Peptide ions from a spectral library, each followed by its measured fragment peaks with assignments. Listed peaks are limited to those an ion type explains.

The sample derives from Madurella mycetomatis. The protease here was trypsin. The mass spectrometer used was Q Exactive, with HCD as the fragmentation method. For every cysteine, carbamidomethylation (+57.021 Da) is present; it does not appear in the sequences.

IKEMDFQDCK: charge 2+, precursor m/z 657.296
147.112 24 y1
224.174 6 b2-H2O
242.185 18 b2
289.131 9 y2-H2O
290.116 12 y2-NH3
307.143 100 y2
371.229 21 b3
391.160 14 int DFQ
422.172 37 y3
504.216 8 int KEMD
506.185 7 int DFQD
532.223 10 y4-H2O
533.203 11 y4-NH3
550.232 20 y4
697.293 35 y5
812.324 16 y6
943.359 23 y7
1054.396 17 y8-H2O
1072.412 39 y8
ID confidence: 99%